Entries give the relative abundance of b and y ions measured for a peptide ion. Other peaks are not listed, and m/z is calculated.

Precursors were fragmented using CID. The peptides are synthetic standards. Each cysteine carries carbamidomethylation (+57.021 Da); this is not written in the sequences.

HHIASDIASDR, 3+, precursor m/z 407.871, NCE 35
```text
m/z 138.066 intensiteit 1 "b2++"
m/z 175.119 intensiteit 2 "y1+"
m/z 189.093 intensiteit 1 "y3++"
m/z 194.608 intensiteit 1 "b3++"
m/z 224.611 intensiteit 5 "y4++"
m/z 230.127 intensiteit 5 "b4++"
m/z 273.643 intensiteit 4 "b5++"
m/z 275.125 intensiteit 2 "b2+"
m/z 281.153 intensiteit 11 "y5++"
m/z 290.146 intensiteit 3 "y2+"
m/z 331.156 intensiteit 42 "b6++"
m/z 338.667 intensiteit 2 "y6++"
m/z 377.178 intensiteit 41 "y3+"
m/z 382.183 intensiteit 7 "y7++"
m/z 387.698 intensiteit 91 "b7++"
m/z 388.209 intensiteit 91 "b3+"
m/z 423.217 intensiteit 36 "b8++"
m/z 448.215 intensiteit 100 "y4+"
m/z 459.246 intensiteit 7 "b4+"
m/z 466.733 intensiteit 3 "b9++"
m/z 474.243 intensiteit 1 "y9++"
m/z 524.246 intensiteit 1 "b10++"
m/z 546.278 intensiteit 3 "b5+"
m/z 561.299 intensiteit 9 "y5+"
m/z 661.305 intensiteit 46 "b6+"
m/z 676.326 intensiteit 2 "y6+"
m/z 763.358 intensiteit 3 "y7+"
m/z 774.389 intensiteit 6 "b7+"
m/z 834.395 intensiteit 1 "y8+"
m/z 845.426 intensiteit 1 "b8+"
```

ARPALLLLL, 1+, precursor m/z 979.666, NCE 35
```text
m/z 325.198 intensiteit 2 "b3+"
m/z 358.270 intensiteit 1 "y3+"
m/z 396.235 intensiteit 5 "b4+"
m/z 471.354 intensiteit 1 "y4+"
m/z 509.319 intensiteit 13 "b5+"
m/z 584.438 intensiteit 1 "y5+"
m/z 622.404 intensiteit 25 "b6+"
m/z 735.488 intensiteit 55 "b7+"
m/z 752.528 intensiteit 17 "y7+"
m/z 848.572 intensiteit 100 "b8+"
m/z 908.629 intensiteit 5 "y8+"
```

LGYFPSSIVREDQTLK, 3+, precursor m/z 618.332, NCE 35
```text
m/z 181.126 intensiteit 1 "y3++"
m/z 245.155 intensiteit 1 "y4++"
m/z 260.197 intensiteit 1 "y2+"
m/z 334.176 intensiteit 8 "b3+"
m/z 361.245 intensiteit 1 "y3+"
m/z 367.190 intensiteit 1 "y6++"
m/z 445.241 intensiteit 1 "y7++"
m/z 481.245 intensiteit 5 "b4+"
m/z 489.303 intensiteit 1 "y4+"
m/z 494.775 intensiteit 1 "y8++"
m/z 551.317 intensiteit 2 "y9++"
m/z 560.811 intensiteit 1 "b10++"
m/z 578.297 intensiteit 1 "b5+"
m/z 594.833 intensiteit 1 "y10++"
m/z 604.330 intensiteit 1 "y5+"
m/z 625.332 intensiteit 1 "b11++"
m/z 638.349 intensiteit 2 "y11++"
m/z 665.329 intensiteit 1 "b6+"
m/z 682.846 intensiteit 1 "b12++"
m/z 686.875 intensiteit 100 "y12++"
m/z 733.373 intensiteit 1 "y6+"
m/z 752.361 intensiteit 1 "b7+"
m/z 760.409 intensiteit 52 "y13++"
m/z 797.399 intensiteit 1 "b14++"
m/z 841.941 intensiteit 45 "y14++"
m/z 853.941 intensiteit 1 "b15++"
m/z 865.445 intensiteit 1 "b8+"
m/z 870.452 intensiteit 36 "y15++"
m/z 889.474 intensiteit 1 "y7+"
m/z 964.514 intensiteit 1 "b9+"
m/z 988.542 intensiteit 1 "y8+"
m/z 1101.626 intensiteit 1 "y9+"
```

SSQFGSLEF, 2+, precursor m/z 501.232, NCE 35
```text
m/z 166.086 intensiteit 29 "y1+"
m/z 175.071 intensiteit 2 "b2+"
m/z 295.129 intensiteit 23 "y2+"
m/z 303.130 intensiteit 11 "b3+"
m/z 408.213 intensiteit 97 "y3+"
m/z 450.198 intensiteit 74 "b4+"
m/z 495.245 intensiteit 6 "y4+"
m/z 507.220 intensiteit 4 "b5+"
m/z 552.266 intensiteit 70 "y5+"
m/z 594.252 intensiteit 100 "b6+"
m/z 699.335 intensiteit 76 "y6+"
m/z 707.336 intensiteit 28 "b7+"
m/z 827.393 intensiteit 3 "y7+"
m/z 836.378 intensiteit 90 "b8+"
m/z 914.425 intensiteit 1 "y8+"
```

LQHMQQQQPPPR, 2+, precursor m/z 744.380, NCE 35
```text
m/z 242.150 intensiteit 1 "b2+"
m/z 272.172 intensiteit 2 "y2+"
m/z 369.224 intensiteit 7 "y3+"
m/z 379.209 intensiteit 8 "b3+"
m/z 466.277 intensiteit 77 "y4+"
m/z 489.759 intensiteit 1 "y8++"
m/z 510.249 intensiteit 5 "b4+"
m/z 555.280 intensiteit 1 "y9++"
m/z 560.272 intensiteit 1 "b9++"
m/z 594.336 intensiteit 8 "y5+"
m/z 623.809 intensiteit 100 "y10++"
m/z 638.308 intensiteit 6 "b5+"
m/z 657.325 intensiteit 1 "b11++"
m/z 687.838 intensiteit 2 "y11++"
m/z 722.394 intensiteit 20 "y6+"
m/z 766.366 intensiteit 6 "b6+"
m/z 850.453 intensiteit 11 "y7+"
m/z 894.425 intensiteit 9 "b7+"
m/z 978.512 intensiteit 20 "y8+"
m/z 1022.484 intensiteit 65 "b8+"
m/z 1109.552 intensiteit 16 "y9+"
m/z 1119.536 intensiteit 9 "b9+"
m/z 1216.589 intensiteit 1 "b10+"
m/z 1246.611 intensiteit 8 "y10+"
m/z 1313.642 intensiteit 7 "b11+"
m/z 1374.670 intensiteit 1 "y11+"
```

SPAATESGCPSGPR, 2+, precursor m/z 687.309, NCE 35
```text
m/z 256.129 intensiteit 16 "b3+"
m/z 272.172 intensiteit 4 "y2+"
m/z 327.166 intensiteit 19 "b4+"
m/z 329.193 intensiteit 9 "y3+"
m/z 365.669 intensiteit 1 "y7++"
m/z 416.225 intensiteit 3 "y4+"
m/z 428.214 intensiteit 11 "b5+"
m/z 473.706 intensiteit 1 "y9++"
m/z 513.278 intensiteit 88 "y5+"
m/z 524.230 intensiteit 3 "y10++"
m/z 557.257 intensiteit 26 "b6+"
m/z 559.748 intensiteit 4 "y11++"
m/z 595.267 intensiteit 6 "y12++"
m/z 643.793 intensiteit 30 "y13++"
m/z 644.289 intensiteit 30 "b7+"
m/z 673.309 intensiteit 27 "y6+"
m/z 701.310 intensiteit 5 "b8+"
m/z 730.330 intensiteit 67 "y7+"
m/z 817.362 intensiteit 100 "y8+"
m/z 861.341 intensiteit 34 "b9+"
m/z 946.405 intensiteit 62 "y9+"
m/z 958.393 intensiteit 3 "b10+"
m/z 1045.426 intensiteit 9 "b11+"
m/z 1047.452 intensiteit 81 "y10+"
m/z 1102.447 intensiteit 4 "b12+"
m/z 1118.490 intensiteit 25 "y11+"
m/z 1189.527 intensiteit 12 "y12+"
m/z 1199.500 intensiteit 1 "b13+"
```

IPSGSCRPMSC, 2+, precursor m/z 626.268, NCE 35
```text
m/z 179.048 intensiteit 1 "y1+"
m/z 211.144 intensiteit 1 "b2+"
m/z 266.081 intensiteit 3 "y2+"
m/z 298.176 intensiteit 1 "b3+"
m/z 325.641 intensiteit 1 "y5++"
m/z 355.198 intensiteit 1 "b4+"
m/z 379.684 intensiteit 1 "b7++"
m/z 397.121 intensiteit 1 "y3+"
m/z 405.656 intensiteit 1 "y6++"
m/z 428.211 intensiteit 1 "b8++"
m/z 442.230 intensiteit 1 "b5+"
m/z 449.172 intensiteit 1 "y7++"
m/z 477.683 intensiteit 1 "y8++"
m/z 493.731 intensiteit 2 "b9++"
m/z 494.174 intensiteit 6 "y4+"
m/z 521.199 intensiteit 4 "y9++"
m/z 537.247 intensiteit 3 "b10++"
m/z 569.726 intensiteit 100 "y10++"
m/z 602.260 intensiteit 2 "b6+"
m/z 650.275 intensiteit 3 "y5+"
m/z 758.361 intensiteit 7 "b7+"
m/z 810.306 intensiteit 4 "y6+"
m/z 855.414 intensiteit 1 "b8+"
m/z 897.338 intensiteit 3 "y7+"
m/z 954.359 intensiteit 6 "y8+"
m/z 986.455 intensiteit 4 "b9+"
m/z 1041.391 intensiteit 14 "y9+"
m/z 1073.487 intensiteit 2 "b10+"
m/z 1138.444 intensiteit 3 "y10+"
```

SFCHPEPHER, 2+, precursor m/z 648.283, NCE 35
```text
m/z 235.108 intensiteit 2 "b2+"
m/z 304.162 intensiteit 2 "y2+"
m/z 379.650 intensiteit 1 "b6++"
m/z 382.688 intensiteit 2 "y6++"
m/z 395.138 intensiteit 5 "b3+"
m/z 441.220 intensiteit 8 "y3+"
m/z 451.217 intensiteit 12 "y7++"
m/z 496.706 intensiteit 1 "b8++"
m/z 531.233 intensiteit 17 "y8++"
m/z 532.197 intensiteit 27 "b4+"
m/z 538.273 intensiteit 30 "y4+"
m/z 561.227 intensiteit 1 "b9++"
m/z 604.767 intensiteit 2 "y9++"
m/z 629.250 intensiteit 2 "b5+"
m/z 667.316 intensiteit 4 "y5+"
m/z 758.293 intensiteit 18 "b6+"
m/z 764.369 intensiteit 100 "y6+"
m/z 855.345 intensiteit 1 "b7+"
m/z 901.427 intensiteit 15 "y7+"
m/z 992.404 intensiteit 2 "b8+"
m/z 1061.458 intensiteit 3 "y8+"
m/z 1121.447 intensiteit 6 "b9+"
```

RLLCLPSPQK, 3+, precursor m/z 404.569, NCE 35
```text
m/z 138.089 intensiteit 1 "y2++"
m/z 147.113 intensiteit 2 "y1+"
m/z 186.616 intensiteit 1 "y3++"
m/z 230.132 intensiteit 1 "y4++"
m/z 270.192 intensiteit 2 "b2+"
m/z 272.157 intensiteit 21 "b4++"
m/z 275.171 intensiteit 1 "y2+"
m/z 278.658 intensiteit 44 "y5++"
m/z 328.699 intensiteit 75 "b5++"
m/z 335.200 intensiteit 2 "y6++"
m/z 372.224 intensiteit 3 "y3+"
m/z 377.226 intensiteit 3 "b6++"
m/z 383.277 intensiteit 4 "b3+"
m/z 415.215 intensiteit 1 "y7++"
m/z 420.742 intensiteit 2 "b7++"
m/z 459.256 intensiteit 2 "y4+"
m/z 469.268 intensiteit 3 "b8++"
m/z 528.299 intensiteit 1 "y9++"
m/z 533.297 intensiteit 12 "b9++"
m/z 543.307 intensiteit 57 "b4+"
m/z 556.309 intensiteit 100 "y5+"
m/z 656.391 intensiteit 19 "b5+"
m/z 669.393 intensiteit 1 "y6+"
m/z 840.476 intensiteit 1 "b7+"
m/z 937.529 intensiteit 1 "b8+"
```

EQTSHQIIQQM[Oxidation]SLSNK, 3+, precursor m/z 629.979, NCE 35
```text
m/z 231.140 intensiteit 3 "y4++"
m/z 258.108 intensiteit 5 "b2+"
m/z 261.156 intensiteit 17 "y2+"
m/z 292.127 intensiteit 1 "b5++"
m/z 348.173 intensiteit 81 "y6++"
m/z 348.188 intensiteit 81 "y3+"
m/z 356.156 intensiteit 6 "b6++"
m/z 359.156 intensiteit 6 "b3+"
m/z 412.203 intensiteit 35 "y7++"
m/z 446.188 intensiteit 31 "b4+"
m/z 461.272 intensiteit 21 "y4+"
m/z 469.241 intensiteit 17 "b8++"
m/z 476.232 intensiteit 73 "y8++"
m/z 532.774 intensiteit 100 "y9++"
m/z 533.270 intensiteit 100 "b9++"
m/z 548.304 intensiteit 70 "y5+"
m/z 583.247 intensiteit 13 "b5+"
m/z 589.316 intensiteit 22 "y10++"
m/z 597.299 intensiteit 54 "b10++"
m/z 653.345 intensiteit 15 "y11++"
m/z 670.817 intensiteit 39 "b11++"
m/z 695.339 intensiteit 52 "y6+"
m/z 711.306 intensiteit 7 "b6+"
m/z 714.333 intensiteit 25 "b12++"
m/z 721.875 intensiteit 8 "y12++"
m/z 765.391 intensiteit 17 "y13++"
m/z 770.875 intensiteit 30 "b13++"
m/z 814.391 intensiteit 39 "b14++"
m/z 815.914 intensiteit 54 "y14++"
m/z 823.398 intensiteit 79 "y7+"
m/z 824.390 intensiteit 38 "b7+"
m/z 871.412 intensiteit 29 "b15++"
m/z 937.474 intensiteit 27 "b8+"
m/z 951.456 intensiteit 78 "y8+"
m/z 1064.541 intensiteit 16 "y9+"
m/z 1065.532 intensiteit 14 "b9+"
m/z 1177.625 intensiteit 2 "y10+"
m/z 1193.591 intensiteit 1 "b10+"
```

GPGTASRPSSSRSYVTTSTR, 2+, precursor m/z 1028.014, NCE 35
```text
m/z 363.199 intensiteit 1 "y3+"
m/z 384.188 intensiteit 1 "b5+"
m/z 464.246 intensiteit 2 "y4+"
m/z 471.220 intensiteit 1 "b6+"
m/z 565.294 intensiteit 3 "y5+"
m/z 571.289 intensiteit 2 "b12++"
m/z 579.299 intensiteit 1 "y10++"
m/z 627.321 intensiteit 14 "b7+"
m/z 664.362 intensiteit 2 "y6+"
m/z 666.331 intensiteit 1 "y12++"
m/z 696.337 intensiteit 1 "b14++"
m/z 714.857 intensiteit 5 "y13++"
m/z 724.374 intensiteit 3 "b8+"
m/z 745.871 intensiteit 1 "b15++"
m/z 792.908 intensiteit 6 "y14++"
m/z 796.395 intensiteit 1 "b16++"
m/z 811.406 intensiteit 6 "b9+"
m/z 827.426 intensiteit 11 "y7+"
m/z 836.424 intensiteit 5 "y15++"
m/z 846.919 intensiteit 2 "b17++"
m/z 890.435 intensiteit 5 "b18++"
m/z 898.438 intensiteit 8 "b10+"
m/z 914.458 intensiteit 19 "y8+"
m/z 922.466 intensiteit 9 "y17++"
m/z 940.958 intensiteit 100 "b19++"
m/z 985.470 intensiteit 18 "b11+"
m/z 999.504 intensiteit 10 "y19++"
m/z 1070.559 intensiteit 7 "y9+"
m/z 1141.571 intensiteit 9 "b12+"
m/z 1157.591 intensiteit 2 "y10+"
m/z 1228.603 intensiteit 2 "b13+"
m/z 1244.623 intensiteit 2 "y11+"
m/z 1391.666 intensiteit 1 "b14+"
m/z 1428.708 intensiteit 8 "y13+"
m/z 1490.735 intensiteit 3 "b15+"
m/z 1591.782 intensiteit 1 "b16+"
m/z 1692.830 intensiteit 1 "b17+"
m/z 1779.862 intensiteit 1 "b18+"
m/z 1880.910 intensiteit 1 "b19+"
```

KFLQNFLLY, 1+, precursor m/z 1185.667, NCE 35
```text
m/z 389.255 intensiteit 2 "b3+"
m/z 408.249 intensiteit 1 "y3+"
m/z 517.313 intensiteit 2 "b4+"
m/z 631.356 intensiteit 3 "b5+"
m/z 669.361 intensiteit 1 "y5+"
m/z 778.425 intensiteit 9 "b6+"
m/z 797.419 intensiteit 1 "y6+"
m/z 891.509 intensiteit 33 "b7+"
m/z 910.503 intensiteit 1 "y7+"
m/z 1004.593 intensiteit 100 "b8+"
```